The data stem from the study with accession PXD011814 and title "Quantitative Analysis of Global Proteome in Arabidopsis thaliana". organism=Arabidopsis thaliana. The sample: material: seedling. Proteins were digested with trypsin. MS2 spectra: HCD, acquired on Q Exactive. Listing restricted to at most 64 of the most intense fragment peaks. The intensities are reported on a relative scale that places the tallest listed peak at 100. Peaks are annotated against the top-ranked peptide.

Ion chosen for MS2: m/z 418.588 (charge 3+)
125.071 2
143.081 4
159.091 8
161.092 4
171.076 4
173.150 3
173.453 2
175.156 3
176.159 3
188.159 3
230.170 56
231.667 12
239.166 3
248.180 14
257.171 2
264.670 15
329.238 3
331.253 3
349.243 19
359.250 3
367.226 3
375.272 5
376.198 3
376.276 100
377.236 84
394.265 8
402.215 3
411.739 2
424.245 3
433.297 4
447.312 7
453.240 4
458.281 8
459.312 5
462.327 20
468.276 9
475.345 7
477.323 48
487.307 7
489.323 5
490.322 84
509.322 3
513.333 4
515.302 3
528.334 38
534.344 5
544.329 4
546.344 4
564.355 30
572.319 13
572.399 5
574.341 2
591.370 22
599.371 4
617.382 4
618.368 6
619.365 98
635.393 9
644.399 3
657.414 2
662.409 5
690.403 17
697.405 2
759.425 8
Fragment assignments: [(376.276, "y1"), (477.323, "y2"), (239.166, "y2^2+"), (564.355, "y3"), (635.393, "y4"), (377.236, "b1"), (490.322, "b2"), (619.365, "b3"), (690.403, "b4"), (359.250, "y1-17"), (459.312, "y2-18"), (546.344, "y3-18"), (617.382, "y4-18"), (618.368, "y4-17"), (759.425, "b5-18"), (349.243, "a1"), (462.327, "a2"), (591.370, "a3"), (662.409, "a4"), (230.170, "cleaved tag")]
Possible peptides:
- [TMT6plex]-FIEASTK[TMT6plex] (prob. 0.98)
Mods: a TMT 6/10/11-plex tag on the N-terminus and a TMT 6/10/11-plex tag on K7
Monoisotopic mass: 1252.7433 Da
Intensity explained: 71%
Bond coverage: 6 of 6
Neutral mass: 1252.742 Da
Order not fixed by the main ion series: none